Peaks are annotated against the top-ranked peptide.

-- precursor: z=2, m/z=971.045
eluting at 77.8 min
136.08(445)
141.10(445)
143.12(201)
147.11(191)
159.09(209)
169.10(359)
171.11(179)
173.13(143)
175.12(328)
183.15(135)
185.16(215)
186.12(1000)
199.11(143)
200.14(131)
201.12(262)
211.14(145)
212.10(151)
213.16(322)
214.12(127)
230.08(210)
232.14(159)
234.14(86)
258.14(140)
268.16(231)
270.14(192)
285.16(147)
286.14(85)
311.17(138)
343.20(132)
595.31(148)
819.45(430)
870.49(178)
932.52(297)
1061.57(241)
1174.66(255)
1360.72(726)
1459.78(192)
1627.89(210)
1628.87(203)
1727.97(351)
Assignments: y(1) = 175.12; y(2) = 232.14; y(8) = 819.45; y(9) = 932.52; y(10) = 1061.57; y(11) = 1174.66; y(13) = 1360.72; y(14) = 1459.78; y(16) = 1627.89; b(2) = 213.16; a(2) = 185.16; internal-PAV = 268.16; internal-TPA = 270.14; internal-ANV = 285.16; internal-VGE = 286.14
Top hit: VLTPAVGELELGFANVVGR (99%)
Modifications: none
Calculated mass: 1940.0731 Da
Share of listed intensity explained: 41%
Bond coverage: 10 of 18
From protein: Thioredoxin domain-containing protein (PHATRDRAFT_49153, B7G9N6)
Location: 374-392
Protein's organism: Phaeodactylum tricornutum
Order taken from the database: V1-L2, P4-A5, G7-E8, G12-V17

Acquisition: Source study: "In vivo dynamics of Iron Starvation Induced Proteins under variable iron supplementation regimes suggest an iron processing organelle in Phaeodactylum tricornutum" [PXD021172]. Biological source: Phaeodactylum tricornutum. Sample details: material: cells. The digestion used trypsin. The instrument in this experiment was Q Exactive Plus.